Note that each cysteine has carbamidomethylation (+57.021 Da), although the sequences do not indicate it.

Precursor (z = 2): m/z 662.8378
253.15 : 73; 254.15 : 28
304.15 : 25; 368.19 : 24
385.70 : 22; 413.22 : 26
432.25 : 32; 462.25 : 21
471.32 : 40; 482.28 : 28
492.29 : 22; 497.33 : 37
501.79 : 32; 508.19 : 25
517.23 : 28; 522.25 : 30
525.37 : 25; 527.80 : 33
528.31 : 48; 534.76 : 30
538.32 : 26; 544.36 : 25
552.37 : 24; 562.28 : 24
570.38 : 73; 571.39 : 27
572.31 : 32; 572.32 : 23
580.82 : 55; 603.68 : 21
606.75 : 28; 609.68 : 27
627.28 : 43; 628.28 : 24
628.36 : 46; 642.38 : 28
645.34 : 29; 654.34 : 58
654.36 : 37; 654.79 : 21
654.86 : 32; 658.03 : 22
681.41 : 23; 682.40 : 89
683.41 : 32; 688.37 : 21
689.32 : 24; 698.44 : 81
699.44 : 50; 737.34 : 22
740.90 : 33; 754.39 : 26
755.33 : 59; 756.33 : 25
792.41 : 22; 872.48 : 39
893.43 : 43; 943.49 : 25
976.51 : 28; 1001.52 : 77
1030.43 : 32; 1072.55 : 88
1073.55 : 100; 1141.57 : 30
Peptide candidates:
1. TKIQVQSSEASF: high
Formula: C57H93N15O21 | Intensity explained: 31% | Cleavages seen: 6 of 11 | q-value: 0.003 | Taxon: Homo sapiens | Peptide ends: one end was not made by the enzyme
Annotation: {"253.15": "y2", "471.32": "b4", "552.37": "b5-H2O", "570.38": "b5", "571.39": "b5 isotope", "627.28": "y6", "681.41": "b6-NH3", "698.44": "b6", "737.34": "y7-H2O", "755.33": "y7", "756.33": "y7 isotope", "872.48": "b8", "1001.52": "b9", "1072.55": "b10", "1141.57": "b11-H2O"}

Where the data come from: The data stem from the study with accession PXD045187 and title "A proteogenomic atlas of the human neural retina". Sample species: Homo sapiens. The sample: material: neural retina; clinical group: healthy (no visual impairment). Protease for the digest: chymotrypsin. The measurements were made on timsTOF Pro 2. Fragment tolerance: 0.5 m/z.